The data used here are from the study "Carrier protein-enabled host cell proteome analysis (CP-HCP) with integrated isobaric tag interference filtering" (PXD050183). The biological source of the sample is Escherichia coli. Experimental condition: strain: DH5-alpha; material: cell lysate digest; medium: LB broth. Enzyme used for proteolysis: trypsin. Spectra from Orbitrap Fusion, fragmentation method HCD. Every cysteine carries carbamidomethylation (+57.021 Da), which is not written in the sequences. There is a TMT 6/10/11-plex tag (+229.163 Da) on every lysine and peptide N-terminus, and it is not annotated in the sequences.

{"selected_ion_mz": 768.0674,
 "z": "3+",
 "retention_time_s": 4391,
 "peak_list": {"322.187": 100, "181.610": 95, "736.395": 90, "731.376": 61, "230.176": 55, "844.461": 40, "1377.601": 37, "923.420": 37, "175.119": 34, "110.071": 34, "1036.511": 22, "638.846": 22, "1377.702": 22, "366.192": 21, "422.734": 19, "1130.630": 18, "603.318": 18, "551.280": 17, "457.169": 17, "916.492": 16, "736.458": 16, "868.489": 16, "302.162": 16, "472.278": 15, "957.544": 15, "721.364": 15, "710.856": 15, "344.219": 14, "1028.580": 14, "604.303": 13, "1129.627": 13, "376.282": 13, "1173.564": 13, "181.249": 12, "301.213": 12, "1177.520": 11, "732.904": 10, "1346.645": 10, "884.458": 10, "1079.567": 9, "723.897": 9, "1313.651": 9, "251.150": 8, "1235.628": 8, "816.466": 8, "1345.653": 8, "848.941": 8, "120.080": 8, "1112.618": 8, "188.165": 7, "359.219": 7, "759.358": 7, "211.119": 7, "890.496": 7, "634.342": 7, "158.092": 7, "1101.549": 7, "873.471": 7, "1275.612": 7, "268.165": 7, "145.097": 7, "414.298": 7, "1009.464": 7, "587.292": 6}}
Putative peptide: GQGMQILATHLSDNAVDFR
Match confidence: very strong, 99%
Mods: only the fixed ones | Elemental formula: C96[13C]4H161N28[15N]O31S | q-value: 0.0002 | Protein's organism: Escherichia coli | Neutral mass: 2301.180 Da | Order not fixed by the main ion series: G1-G3, S12-D13, N14-D17
Fragment ions: y1+ = 175.119, y2+ = 322.187, y6+ = 721.364, y8+ = 923.420, y9+ = 1036.511, y10+ = 1173.564, y10++ = 587.292, y12+ = 1345.653, b3+ = 472.278, b4+ = 603.318, b5+ = 731.376, b6+ = 844.461, b7+ = 957.544, b8+ = 1028.580, b9+ = 1129.627, y1-NH3+ = 158.092, b9-NH3+ = 1112.618, a6+ = 816.466, H immonium = 110.071, F immonium = 120.080, b9+ iso1 = 1130.630